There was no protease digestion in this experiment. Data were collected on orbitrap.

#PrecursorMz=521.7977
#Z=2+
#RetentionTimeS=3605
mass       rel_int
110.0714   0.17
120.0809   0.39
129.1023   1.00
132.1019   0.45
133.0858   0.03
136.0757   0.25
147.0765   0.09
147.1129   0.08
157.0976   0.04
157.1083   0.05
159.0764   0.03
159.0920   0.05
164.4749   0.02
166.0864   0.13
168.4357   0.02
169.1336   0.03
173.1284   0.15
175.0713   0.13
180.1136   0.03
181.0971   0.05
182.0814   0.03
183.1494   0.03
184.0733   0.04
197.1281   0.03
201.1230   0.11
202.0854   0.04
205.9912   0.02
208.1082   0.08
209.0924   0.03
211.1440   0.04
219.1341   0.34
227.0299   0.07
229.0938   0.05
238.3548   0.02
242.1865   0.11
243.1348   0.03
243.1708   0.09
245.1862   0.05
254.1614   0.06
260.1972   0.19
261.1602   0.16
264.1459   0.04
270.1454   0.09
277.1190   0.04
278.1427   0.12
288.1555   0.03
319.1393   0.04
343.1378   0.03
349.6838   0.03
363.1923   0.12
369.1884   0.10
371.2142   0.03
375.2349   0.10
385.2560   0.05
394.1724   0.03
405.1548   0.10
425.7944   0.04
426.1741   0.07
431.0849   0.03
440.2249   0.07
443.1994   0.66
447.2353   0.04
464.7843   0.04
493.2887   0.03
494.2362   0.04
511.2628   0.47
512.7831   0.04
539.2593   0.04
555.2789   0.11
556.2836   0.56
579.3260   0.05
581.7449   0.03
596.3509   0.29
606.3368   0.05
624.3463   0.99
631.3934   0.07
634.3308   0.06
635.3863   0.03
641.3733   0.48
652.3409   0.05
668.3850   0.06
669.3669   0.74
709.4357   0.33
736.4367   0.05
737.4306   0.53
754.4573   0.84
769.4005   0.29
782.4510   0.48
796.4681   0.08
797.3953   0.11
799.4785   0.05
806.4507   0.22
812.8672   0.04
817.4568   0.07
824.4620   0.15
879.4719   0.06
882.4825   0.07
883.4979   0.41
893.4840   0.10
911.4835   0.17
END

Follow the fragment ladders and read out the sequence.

The precursor ion at m/z 521.7977 carries charge 2+, so its neutral mass is 1041.581 Da.

The b ladder begins at 1.007 (a proton) and is read from the N-terminus:
b2 254.1614: +253.1541 = a gap that could be P + R
b3 369.1884: +115.0270 = D
b4 440.2249: +71.0365 = A
b5 511.2628: +71.0379 = A
b6 624.3463: +113.0835 = L/I
b7 737.4306: +113.0843 = L/I
b8 824.4620: +87.0314 = S
Delta mass, final b ion to full peptide (MH+ minus water): 200.12 = a gap that could be L/I + S, or T + V

That gives (253.1541 Da)DAALLS(200.12 Da); these steps do not settle the rest. Each L may be isoleucine.

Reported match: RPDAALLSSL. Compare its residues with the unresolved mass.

RP weighs 253.154, for the gap of 253.1541.
SL weighs 200.116, for the gap of 200.12.
Its calculated mass is 1041.582 Da, and the precursor gives 1041.581.

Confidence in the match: 99%
Fragment annotation: 624.3463: b6; 737.4306: b7; 511.2628: b5; 132.1019: y1; 219.1341: y2; 709.4357: a7; 596.3509: a6; 806.4507: b8-H2O; 824.4620: b8; 201.1230: y2-H2O; 369.1884: b3; 893.4840: b9-H2O; 796.4681: a8; 440.2249: b4; 254.1614: b2; 606.3368: b6-H2O; 494.2362: b5-NH3; 288.1555: y3-H2O